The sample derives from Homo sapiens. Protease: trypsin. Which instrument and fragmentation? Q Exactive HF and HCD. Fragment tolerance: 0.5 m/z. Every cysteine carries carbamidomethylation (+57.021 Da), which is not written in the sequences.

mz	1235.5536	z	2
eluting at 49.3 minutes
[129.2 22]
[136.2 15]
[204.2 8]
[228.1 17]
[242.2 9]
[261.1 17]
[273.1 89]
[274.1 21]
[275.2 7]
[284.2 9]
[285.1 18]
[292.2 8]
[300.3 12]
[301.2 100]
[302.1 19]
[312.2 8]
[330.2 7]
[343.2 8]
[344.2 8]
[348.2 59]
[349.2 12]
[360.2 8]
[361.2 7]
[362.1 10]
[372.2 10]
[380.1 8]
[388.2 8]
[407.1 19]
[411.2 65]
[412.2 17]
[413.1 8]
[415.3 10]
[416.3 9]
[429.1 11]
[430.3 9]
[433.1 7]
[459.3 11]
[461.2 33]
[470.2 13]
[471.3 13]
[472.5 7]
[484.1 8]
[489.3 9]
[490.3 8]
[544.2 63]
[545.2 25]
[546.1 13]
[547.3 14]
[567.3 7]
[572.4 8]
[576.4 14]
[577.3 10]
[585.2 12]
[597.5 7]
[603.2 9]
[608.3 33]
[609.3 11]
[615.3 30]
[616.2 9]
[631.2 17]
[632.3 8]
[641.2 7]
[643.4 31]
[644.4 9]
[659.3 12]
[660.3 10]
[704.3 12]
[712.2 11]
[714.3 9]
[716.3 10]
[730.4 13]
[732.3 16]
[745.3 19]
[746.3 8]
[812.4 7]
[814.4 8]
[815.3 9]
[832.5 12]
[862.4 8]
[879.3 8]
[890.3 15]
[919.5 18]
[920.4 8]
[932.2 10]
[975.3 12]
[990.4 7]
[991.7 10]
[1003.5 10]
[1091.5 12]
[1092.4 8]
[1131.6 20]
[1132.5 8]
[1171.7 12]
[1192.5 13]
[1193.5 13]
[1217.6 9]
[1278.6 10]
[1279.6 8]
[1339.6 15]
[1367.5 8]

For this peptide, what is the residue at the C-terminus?
Lysine (K).

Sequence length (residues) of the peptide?
22 residues long.

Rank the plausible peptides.
HYQDVSCLQFTGDSSHFISGGK
Confidence in the match: 99%

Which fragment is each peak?
y1-H2O+ = 129.2; imm Y = 136.2; y2+ = 204.2; y3+ = 261.1; a2+ = 273.1; b2+ = 301.2; y4-H2O+ = 330.2; y4+ = 348.2; b3-H2O+ = 411.2; b3+ = 429.1; y5+ = 461.2; b4+ = 544.2; b4+ isotope = 545.2; y6+ = 608.3; y6+ isotope = 609.3; a5+ = 615.3; b5+ = 643.4; b5+ isotope = 644.4; b6-H2O+ = 712.2; b6+ = 730.4; y7+ = 745.3; y7+ isotope = 746.3; y8-H2O+ = 814.4; y8+ = 832.5; a7+ = 862.4; b7+ = 890.3; y9+ = 919.5; y9+ isotope = 920.4; a8+ = 975.3; b8+ = 1003.5; y11+ = 1091.5; y11+ isotope = 1092.4; b9+ = 1131.6; b9+ isotope = 1132.5; y12+ = 1192.5; b10+ = 1278.6; b10+ isotope = 1279.6; y13+ = 1339.6